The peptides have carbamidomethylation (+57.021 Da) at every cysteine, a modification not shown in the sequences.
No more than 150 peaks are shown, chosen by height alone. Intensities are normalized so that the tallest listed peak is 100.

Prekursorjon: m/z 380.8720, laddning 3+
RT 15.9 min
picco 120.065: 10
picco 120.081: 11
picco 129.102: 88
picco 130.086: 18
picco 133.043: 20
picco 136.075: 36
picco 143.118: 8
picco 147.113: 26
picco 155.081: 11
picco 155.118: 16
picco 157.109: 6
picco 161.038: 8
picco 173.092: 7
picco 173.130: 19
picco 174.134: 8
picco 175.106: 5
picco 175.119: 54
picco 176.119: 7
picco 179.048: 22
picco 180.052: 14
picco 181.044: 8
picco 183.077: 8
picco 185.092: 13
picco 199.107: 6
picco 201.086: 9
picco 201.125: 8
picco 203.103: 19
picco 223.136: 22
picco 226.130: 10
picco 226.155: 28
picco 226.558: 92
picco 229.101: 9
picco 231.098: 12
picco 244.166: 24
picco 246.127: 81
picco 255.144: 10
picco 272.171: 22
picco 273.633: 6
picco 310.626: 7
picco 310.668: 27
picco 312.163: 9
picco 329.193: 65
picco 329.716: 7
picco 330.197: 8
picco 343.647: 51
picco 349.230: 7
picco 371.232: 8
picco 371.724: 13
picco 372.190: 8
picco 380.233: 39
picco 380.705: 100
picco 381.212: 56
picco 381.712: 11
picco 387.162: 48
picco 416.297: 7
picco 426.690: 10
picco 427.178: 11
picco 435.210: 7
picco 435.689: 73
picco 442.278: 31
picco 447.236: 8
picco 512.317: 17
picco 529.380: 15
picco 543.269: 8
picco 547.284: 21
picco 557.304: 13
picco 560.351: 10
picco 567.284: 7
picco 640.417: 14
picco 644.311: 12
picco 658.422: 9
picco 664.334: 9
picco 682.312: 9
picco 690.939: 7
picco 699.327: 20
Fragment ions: 157.109 = y1-H2O | 175.119 = y1 | 226.155 = b2 | 255.144 = y2-NH3 | 272.171 = y2 | 312.163 = y3-NH3 | 329.193 = y3 | 330.197 = y3 iso1 | 442.278 = y4 | 557.304 = y5 | 567.284 = b5-NH3 | 682.312 = b6-NH3 | 699.327 = b6
Peptide: KPTQEDLGPR
Certainty: almost certain
Modified residues: none
Elemental formula: C48H81N15O17
Precursor neutral mass: 1139.594 Da
Order not fixed by the main ion series: K1-P2, T3-E5

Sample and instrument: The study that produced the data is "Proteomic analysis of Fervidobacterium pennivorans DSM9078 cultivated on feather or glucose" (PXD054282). Source species: Fervidobacterium pennivorans DSM 9078. The sample: strain: DSM 9078; genome: CP003260. For digestion, trypsin was used. Recorded on Orbitrap Exploris 480.